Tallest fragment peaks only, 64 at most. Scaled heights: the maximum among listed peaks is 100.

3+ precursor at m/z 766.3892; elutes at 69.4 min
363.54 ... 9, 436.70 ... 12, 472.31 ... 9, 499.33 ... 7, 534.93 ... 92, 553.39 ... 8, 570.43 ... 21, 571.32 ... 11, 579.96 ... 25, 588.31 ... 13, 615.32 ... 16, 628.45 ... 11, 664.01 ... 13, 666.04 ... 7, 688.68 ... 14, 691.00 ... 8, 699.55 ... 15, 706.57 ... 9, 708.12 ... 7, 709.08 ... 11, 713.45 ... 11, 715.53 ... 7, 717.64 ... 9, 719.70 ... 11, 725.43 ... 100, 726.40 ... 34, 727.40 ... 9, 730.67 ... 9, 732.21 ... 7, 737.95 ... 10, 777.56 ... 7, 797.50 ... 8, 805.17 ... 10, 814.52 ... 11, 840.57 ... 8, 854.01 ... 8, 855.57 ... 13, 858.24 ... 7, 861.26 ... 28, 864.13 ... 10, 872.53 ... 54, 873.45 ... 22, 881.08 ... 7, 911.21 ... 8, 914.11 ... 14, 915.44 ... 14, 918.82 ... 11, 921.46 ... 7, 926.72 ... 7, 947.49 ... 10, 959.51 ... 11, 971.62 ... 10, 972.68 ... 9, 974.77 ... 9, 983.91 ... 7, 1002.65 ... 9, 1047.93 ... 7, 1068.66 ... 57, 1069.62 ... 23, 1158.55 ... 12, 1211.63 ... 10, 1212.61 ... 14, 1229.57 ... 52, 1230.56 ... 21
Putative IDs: {"VSVWVQDTNEAPVFPENPLR": 0.99}
Monoisotopic mass: 2296.1488 Da; Matched intensity: 64%; Measured neutral mass: 2296.146 Da; Residues whose order the peaks leave open: V1-W4, N9-E10, N17-R20
Peaks accounted for: 472.31 b4, 499.33 y4, 534.93 y9^2+, 553.39 b5-H2O, 570.43 y10^2+, 579.96 b10^2+, 615.32 b11^2+, 628.45 y5, 664.01 b12^2+, 699.55 b6, 713.45 b13^2+, 725.43 y6, 726.40 y6 M+1, 797.50 b7-NH3, 814.52 b7, 864.13 y15^2+, 872.53 y7, 873.45 y7 M+1, 915.44 b8, 971.62 y8, 1068.66 y9, 1069.62 y9 M+1, 1158.55 b10, 1211.63 b11-H2O, 1229.57 b11, 1230.56 b11 M+1

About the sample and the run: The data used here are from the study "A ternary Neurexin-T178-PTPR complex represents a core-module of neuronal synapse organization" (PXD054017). Species listed for the study: Mus musculus and Rattus norvegicus. Experimental condition: material: brain membrane fraction; treatment: affinity purification with anti-NRX1A; method: Orbitrap Elite, CID top10. Protein digestion was performed with trypsin. Fragmentation: CID. Fragment tolerance: 0.5 m/z.